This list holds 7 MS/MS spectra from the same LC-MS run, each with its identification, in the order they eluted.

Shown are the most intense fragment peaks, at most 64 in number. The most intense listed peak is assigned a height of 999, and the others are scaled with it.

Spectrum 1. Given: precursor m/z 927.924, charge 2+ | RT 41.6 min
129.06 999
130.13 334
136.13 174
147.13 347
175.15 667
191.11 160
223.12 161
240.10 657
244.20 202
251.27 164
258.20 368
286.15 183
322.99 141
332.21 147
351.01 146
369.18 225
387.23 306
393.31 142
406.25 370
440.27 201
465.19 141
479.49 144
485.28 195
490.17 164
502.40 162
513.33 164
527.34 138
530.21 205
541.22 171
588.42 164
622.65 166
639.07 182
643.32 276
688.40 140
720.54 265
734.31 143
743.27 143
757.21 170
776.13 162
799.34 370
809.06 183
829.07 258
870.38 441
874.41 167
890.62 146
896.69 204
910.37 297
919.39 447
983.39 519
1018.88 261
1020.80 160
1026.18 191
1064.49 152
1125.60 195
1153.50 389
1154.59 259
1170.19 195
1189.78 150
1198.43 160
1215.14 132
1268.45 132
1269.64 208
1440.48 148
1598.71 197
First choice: EKEAEDGIIAYDDCGVK (probable, 90%)
Observed mass: 1853.833 Da
Ions assigned:
129.06 999 y1-H2O
130.13 334 unknown
136.13 174 imm Y
147.13 347 y1
175.15 667 unknown
191.11 160 unknown
223.12 161 unknown
240.10 657 b2-H2O
244.20 202 unknown
251.27 164 unknown
258.20 368 b2
286.15 183 y3-NH3
322.99 141 unknown
332.21 147 unknown
351.01 146 unknown
369.18 225 b3-H2O
387.23 306 b3
393.31 142 unknown
406.25 370 y4
440.27 201 b4-H2O
465.19 141 unknown
479.49 144 unknown
485.28 195 unknown
490.17 164 unknown
502.40 162 unknown
513.33 164 unknown
527.34 138 unknown
530.21 205 unknown
541.22 171 unknown
588.42 164 unknown
622.65 166 unknown
639.07 182 unknown
643.32 276 unknown
688.40 140 unknown
720.54 265 unknown
734.31 143 unknown
743.27 143 unknown
757.21 170 unknown
776.13 162 unknown
799.34 370 y7
809.06 183 unknown
829.07 258 unknown
870.38 441 y8
874.41 167 unknown
890.62 146 unknown
896.69 204 unknown
910.37 297 unknown
919.39 447 precursor-H2O²⁺
983.39 519 y9
1018.88 261 unknown
1020.80 160 unknown
1026.18 191 unknown
1064.49 152 unknown
1125.60 195 unknown
1153.50 389 y11
1154.59 259 y11+i
1170.19 195 unknown
1189.78 150 unknown
1198.43 160 unknown
1215.14 132 unknown
1268.45 132 y12
1269.64 208 unknown
1440.48 148 unknown
1598.71 197 unknown

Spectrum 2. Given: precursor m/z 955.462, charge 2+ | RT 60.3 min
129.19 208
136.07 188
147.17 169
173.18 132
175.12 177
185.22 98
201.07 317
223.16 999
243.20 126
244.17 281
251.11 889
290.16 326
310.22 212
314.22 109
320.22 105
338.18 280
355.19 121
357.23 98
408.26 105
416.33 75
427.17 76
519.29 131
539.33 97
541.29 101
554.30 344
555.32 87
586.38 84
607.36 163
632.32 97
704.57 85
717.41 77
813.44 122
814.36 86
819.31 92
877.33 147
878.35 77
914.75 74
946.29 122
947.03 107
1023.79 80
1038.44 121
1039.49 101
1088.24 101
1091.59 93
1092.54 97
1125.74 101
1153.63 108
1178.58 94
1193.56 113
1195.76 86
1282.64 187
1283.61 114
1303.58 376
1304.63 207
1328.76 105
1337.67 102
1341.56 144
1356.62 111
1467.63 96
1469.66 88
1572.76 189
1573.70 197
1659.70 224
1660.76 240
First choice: HISPTAPDTLGCYPFYK (probable, 90%)
Observed mass: 1908.909 Da
Ions assigned:
129.19 208 y1-H2O
136.07 188 imm Y
147.17 169 y1
173.18 132 unknown
175.12 177 unknown
185.22 98 unknown
201.07 317 unknown
223.16 999 a2
243.20 126 unknown
244.17 281 unknown
251.11 889 b2
290.16 326 unknown
310.22 212 y2 or a3
314.22 109 unknown
320.22 105 b3-H2O
338.18 280 b3
355.19 121 unknown
357.23 98 unknown
408.26 105 unknown
416.33 75 unknown
427.17 76 unknown
519.29 131 b5-NH3
539.33 97 unknown
541.29 101 unknown
554.30 344 y4
555.32 87 y4+i
586.38 84 unknown
607.36 163 b6
632.32 97 unknown
704.57 85 unknown
717.41 77 y5
813.44 122 unknown
814.36 86 unknown
819.31 92 b8
877.33 147 y7
878.35 77 y7+i
914.75 74 unknown
946.29 122 precursor-H2O²⁺
947.03 107 unknown
1023.79 80 unknown
1038.44 121 unknown
1039.49 101 unknown
1088.24 101 unknown
1091.59 93 y9
1092.54 97 unknown
1125.74 101 unknown
1153.63 108 unknown
1178.58 94 unknown
1193.56 113 b12
1195.76 86 unknown
1282.64 187 unknown
1283.61 114 unknown
1303.58 376 y11
1304.63 207 y11+i
1328.76 105 unknown
1337.67 102 unknown
1341.56 144 unknown
1356.62 111 b13
1467.63 96 unknown
1469.66 88 unknown
1572.76 189 y14
1573.70 197 y14+i
1659.70 224 y15
1660.76 240 y15+i

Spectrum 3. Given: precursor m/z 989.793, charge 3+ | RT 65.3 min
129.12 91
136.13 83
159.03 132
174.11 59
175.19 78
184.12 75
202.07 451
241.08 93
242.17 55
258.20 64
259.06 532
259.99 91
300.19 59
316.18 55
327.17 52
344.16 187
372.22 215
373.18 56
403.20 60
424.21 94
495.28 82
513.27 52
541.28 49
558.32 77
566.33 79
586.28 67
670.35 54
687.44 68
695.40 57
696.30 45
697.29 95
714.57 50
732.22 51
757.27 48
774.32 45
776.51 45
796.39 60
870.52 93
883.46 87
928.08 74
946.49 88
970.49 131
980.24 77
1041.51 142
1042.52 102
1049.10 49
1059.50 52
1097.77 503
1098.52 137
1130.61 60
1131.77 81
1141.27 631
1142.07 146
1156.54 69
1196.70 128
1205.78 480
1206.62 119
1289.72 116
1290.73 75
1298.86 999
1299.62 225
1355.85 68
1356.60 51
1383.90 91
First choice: NSGIWESPELDRNLAEDASSTEAAGGYK (confident, 99%)
PTMs: none; Calculated monoisotopic mass: 2966.3530 Da; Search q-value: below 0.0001; Observed mass: 2966.357 Da
Ions assigned:
129.12 91 y1-H2O
136.13 83 imm Y
159.03 132 imm W
174.11 59 a2
175.19 78 unknown
184.12 75 unknown
202.07 451 b2
241.08 93 b3-H2O
242.17 55 unknown
258.20 64 unknown
259.06 532 b3
259.99 91 unknown
300.19 59 unknown
316.18 55 unknown
327.17 52 unknown
344.16 187 a4 or b6²⁺
372.22 215 b4
373.18 56 b4+i
403.20 60 unknown
424.21 94 y4
495.28 82 y5
513.27 52 unknown
541.28 49 b5-NH3
558.32 77 b5
566.33 79 y6
586.28 67 unknown
670.35 54 unknown
687.44 68 b6
695.40 57 y7
696.30 45 unknown
697.29 95 unknown
714.57 50 unknown
732.22 51 unknown
757.27 48 b7-NH3
774.32 45 b7
776.51 45 unknown
796.39 60 y8
870.52 93 y17²⁺
883.46 87 y9
928.08 74 y18²⁺
946.49 88 unknown
970.49 131 y10
980.24 77 unknown
1041.51 142 y11
1042.52 102 y11+i
1049.10 49 y20²⁺
1059.50 52 unknown
1097.77 503 y21²⁺
1098.52 137 unknown
1130.61 60 unknown
1131.77 81 unknown
1141.27 631 y22²⁺
1142.07 146 unknown
1156.54 69 y12
1196.70 128 y23-H2O²⁺
1205.78 480 y23²⁺
1206.62 119 unknown
1289.72 116 y24-H2O²⁺
1290.73 75 unknown
1298.86 999 y24²⁺
1299.62 225 unknown
1355.85 68 unknown
1356.60 51 unknown
1383.90 91 y26²⁺

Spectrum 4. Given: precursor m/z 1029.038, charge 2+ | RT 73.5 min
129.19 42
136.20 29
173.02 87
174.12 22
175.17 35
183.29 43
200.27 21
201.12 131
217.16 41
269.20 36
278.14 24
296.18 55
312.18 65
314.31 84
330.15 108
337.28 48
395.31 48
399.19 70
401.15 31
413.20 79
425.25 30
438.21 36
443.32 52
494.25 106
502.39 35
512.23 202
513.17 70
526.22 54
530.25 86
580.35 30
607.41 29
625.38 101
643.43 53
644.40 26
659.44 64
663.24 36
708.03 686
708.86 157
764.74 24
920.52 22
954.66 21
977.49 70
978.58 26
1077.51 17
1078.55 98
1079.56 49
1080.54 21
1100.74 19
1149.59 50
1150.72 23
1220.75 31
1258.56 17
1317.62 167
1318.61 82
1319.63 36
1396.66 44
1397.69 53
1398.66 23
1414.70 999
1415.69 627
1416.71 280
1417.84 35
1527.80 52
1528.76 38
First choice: TVLSELPPAATGSGLATNVCR (probable, 90%)
Observed mass: 2056.061 Da
Ions assigned:
129.19 42 unknown
136.20 29 unknown
173.02 87 a2
174.12 22 unknown
175.17 35 y1
183.29 43 unknown
200.27 21 unknown
201.12 131 b2
217.16 41 unknown
269.20 36 unknown
278.14 24 y2
296.18 55 b3-H2O
312.18 65 unknown
314.31 84 b3
330.15 108 unknown
337.28 48 unknown
395.31 48 unknown
399.19 70 unknown
401.15 31 b4
413.20 79 unknown
425.25 30 unknown
438.21 36 unknown
443.32 52 unknown
494.25 106 unknown
502.39 35 a5
512.23 202 b5-H2O
513.17 70 b5-H2O+i
526.22 54 unknown
530.25 86 b5
580.35 30 unknown
607.41 29 unknown
625.38 101 b6-H2O
643.43 53 b6
644.40 26 b6+i
659.44 64 y14²⁺
663.24 36 y6
708.03 686 y15²⁺
708.86 157 unknown
764.74 24 unknown
920.52 22 y9
954.66 21 unknown
977.49 70 y10
978.58 26 unknown
1077.51 17 unknown
1078.55 98 y11
1079.56 49 y11+i
1080.54 21 unknown
1100.74 19 unknown
1149.59 50 y12
1150.72 23 y12+i
1220.75 31 y13
1258.56 17 unknown
1317.62 167 y14
1318.61 82 y14+i
1319.63 36 unknown
1396.66 44 y15-H2O
1397.69 53 y15-NH3
1398.66 23 y15-NH3+i
1414.70 999 y15
1415.69 627 y15+i
1416.71 280 unknown
1417.84 35 unknown
1527.80 52 y16
1528.76 38 y16+i

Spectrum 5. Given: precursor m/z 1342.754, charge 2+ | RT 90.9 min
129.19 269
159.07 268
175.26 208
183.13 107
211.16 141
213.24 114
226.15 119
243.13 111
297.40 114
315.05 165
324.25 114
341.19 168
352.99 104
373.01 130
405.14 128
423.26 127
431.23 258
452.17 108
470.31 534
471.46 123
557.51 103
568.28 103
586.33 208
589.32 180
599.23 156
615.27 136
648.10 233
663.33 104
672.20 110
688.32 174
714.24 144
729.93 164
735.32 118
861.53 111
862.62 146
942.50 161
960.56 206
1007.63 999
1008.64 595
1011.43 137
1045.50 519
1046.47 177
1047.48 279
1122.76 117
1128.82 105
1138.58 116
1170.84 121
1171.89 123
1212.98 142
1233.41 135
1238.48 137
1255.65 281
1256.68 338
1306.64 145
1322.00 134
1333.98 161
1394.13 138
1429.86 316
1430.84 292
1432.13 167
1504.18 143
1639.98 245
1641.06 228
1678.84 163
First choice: MIWWANKDPLPPLDPQAIKPILK (probable, 90%)
PTMs: none; Calculated monoisotopic mass: 2683.4924 Da; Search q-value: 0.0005; Observed mass: 2683.493 Da
Ions assigned:
129.19 269 y1-H2O
159.07 268 imm W
175.26 208 unknown
183.13 107 unknown
211.16 141 unknown
213.24 114 unknown
226.15 119 unknown
243.13 111 y2-NH3
297.40 114 unknown
315.05 165 unknown
324.25 114 unknown
341.19 168 unknown
352.99 104 unknown
373.01 130 unknown
405.14 128 unknown
423.26 127 unknown
431.23 258 b3
452.17 108 unknown
470.31 534 y4
471.46 123 y4+i
557.51 103 unknown
568.28 103 unknown
586.33 208 unknown
589.32 180 a4
599.23 156 b4-H2O
615.27 136 unknown
648.10 233 unknown
663.33 104 unknown
672.20 110 unknown
688.32 174 b5
714.24 144 unknown
729.93 164 unknown
735.32 118 unknown
861.53 111 unknown
862.62 146 unknown
942.50 161 unknown
960.56 206 unknown
1007.63 999 y9
1008.64 595 y9+i
1011.43 137 unknown
1045.50 519 b8
1046.47 177 b8+i
1047.48 279 unknown
1122.76 117 y10
1128.82 105 unknown
1138.58 116 unknown
1170.84 121 unknown
1171.89 123 unknown
1212.98 142 unknown
1233.41 135 unknown
1238.48 137 unknown
1255.65 281 b10
1256.68 338 unknown
1306.64 145 unknown
1322.00 134 unknown
1333.98 161 precursor-H2O²⁺
1394.13 138 unknown
1429.86 316 y13
1430.84 292 y13+i
1432.13 167 unknown
1504.18 143 unknown
1639.98 245 y15
1641.06 228 y15+i
1678.84 163 unknown

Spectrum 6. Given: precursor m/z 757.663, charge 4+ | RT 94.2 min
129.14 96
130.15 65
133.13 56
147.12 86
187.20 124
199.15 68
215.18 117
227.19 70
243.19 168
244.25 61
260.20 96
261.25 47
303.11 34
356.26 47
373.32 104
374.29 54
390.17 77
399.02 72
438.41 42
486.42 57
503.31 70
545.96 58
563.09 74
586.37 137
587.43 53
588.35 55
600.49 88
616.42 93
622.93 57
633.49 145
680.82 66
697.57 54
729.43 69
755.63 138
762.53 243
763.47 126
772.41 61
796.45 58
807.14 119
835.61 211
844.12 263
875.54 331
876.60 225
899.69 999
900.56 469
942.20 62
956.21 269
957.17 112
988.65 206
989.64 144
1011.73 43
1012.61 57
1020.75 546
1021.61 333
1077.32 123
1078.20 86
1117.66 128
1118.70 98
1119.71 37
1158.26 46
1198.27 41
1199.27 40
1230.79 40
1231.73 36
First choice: TLEGGRKPLHYAADCGQLEILEFLLLK (probable, 90%)
Observed mass: 3026.623 Da
Ions assigned:
129.14 96 y1-H2O
130.15 65 unknown
133.13 56 unknown
147.12 86 y1
187.20 124 a2 or y3²⁺
199.15 68 unknown
215.18 117 b2
227.19 70 unknown
243.19 168 y2-NH3
244.25 61 unknown
260.20 96 y2
261.25 47 unknown
303.11 34 unknown
356.26 47 y3-NH3
373.32 104 y3
374.29 54 unknown
390.17 77 unknown
399.02 72 unknown
438.41 42 y7²⁺
486.42 57 y4
503.31 70 unknown
545.96 58 unknown
563.09 74 unknown
586.37 137 a6
587.43 53 unknown
588.35 55 unknown
600.49 88 unknown
616.42 93 unknown
622.93 57 unknown
633.49 145 y5
680.82 66 unknown
697.57 54 unknown
729.43 69 unknown
755.63 138 b14²⁺
762.53 243 y6
763.47 126 y6+i
772.41 61 unknown
796.45 58 unknown
807.14 119 b15²⁺
835.61 211 b16²⁺
844.12 263 y15-H2O²⁺
875.54 331 y7
876.60 225 y7+i
899.69 999 b17²⁺
900.56 469 unknown
942.20 62 unknown
956.21 269 b18²⁺
957.17 112 unknown
988.65 206 y8
989.64 144 y8+i
1011.73 43 b19-H2O²⁺
1012.61 57 unknown
1020.75 546 b19²⁺
1021.61 333 unknown
1077.32 123 b20²⁺
1078.20 86 unknown
1117.66 128 y9
1118.70 98 y9+i
1119.71 37 unknown
1158.26 46 unknown
1198.27 41 b22²⁺
1199.27 40 unknown
1230.79 40 y10
1231.73 36 y10+i

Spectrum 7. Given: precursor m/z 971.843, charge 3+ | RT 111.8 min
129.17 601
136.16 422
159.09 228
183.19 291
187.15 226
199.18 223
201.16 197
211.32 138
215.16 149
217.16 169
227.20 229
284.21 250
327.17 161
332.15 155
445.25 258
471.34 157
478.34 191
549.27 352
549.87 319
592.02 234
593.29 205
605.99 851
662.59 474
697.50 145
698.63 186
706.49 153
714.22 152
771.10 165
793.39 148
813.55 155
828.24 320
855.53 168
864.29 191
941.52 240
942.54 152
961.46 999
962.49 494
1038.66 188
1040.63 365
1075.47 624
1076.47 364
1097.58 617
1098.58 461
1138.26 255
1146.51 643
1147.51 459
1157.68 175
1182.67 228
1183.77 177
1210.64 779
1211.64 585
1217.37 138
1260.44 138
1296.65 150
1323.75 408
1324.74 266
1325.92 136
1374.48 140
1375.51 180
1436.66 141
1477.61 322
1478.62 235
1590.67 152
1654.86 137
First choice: LGRPTLSSEVGIIICDIANPASLDEMAK (probable, 90%)
Observed mass: 2912.507 Da
Ions assigned:
129.17 601 y1-H2O
136.16 422 unknown
159.09 228 unknown
183.19 291 unknown
187.15 226 unknown
199.18 223 unknown
201.16 197 y2-NH3
211.32 138 unknown
215.16 149 unknown
217.16 169 unknown
227.20 229 unknown
284.21 250 unknown
327.17 161 b3
332.15 155 y3-NH3
445.25 258 unknown
471.34 157 b9²⁺
478.34 191 y4
549.27 352 b11²⁺
549.87 319 unknown
592.02 234 unknown
593.29 205 y5
605.99 851 b12²⁺
662.59 474 b13²⁺
697.50 145 unknown
698.63 186 unknown
706.49 153 unknown
714.22 152 unknown
771.10 165 unknown
793.39 148 y7
813.55 155 unknown
828.24 320 b16²⁺
855.53 168 unknown
864.29 191 y8
941.52 240 b9
942.54 152 b9+i
961.46 999 y9
962.49 494 y9+i
1038.66 188 unknown
1040.63 365 b10
1075.47 624 y10
1076.47 364 y10+i
1097.58 617 b11
1098.58 461 b11+i
1138.26 255 unknown
1146.51 643 y11
1147.51 459 y11+i
1157.68 175 unknown
1182.67 228 a12
1183.77 177 unknown
1210.64 779 b12
1211.64 585 b12+i
1217.37 138 unknown
1260.44 138 unknown
1296.65 150 unknown
1323.75 408 b13
1324.74 266 b13+i
1325.92 136 unknown
1374.48 140 unknown
1375.51 180 unknown
1436.66 141 unknown
1477.61 322 y14
1478.62 235 y14+i
1590.67 152 y15
1654.86 137 b16

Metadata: Taxonomy: Homo sapiens. Cleaved with trypsin. Acquisition: HCD on Orbitrap Fusion. The fragment scans are low resolution (about ±0.5 m/z).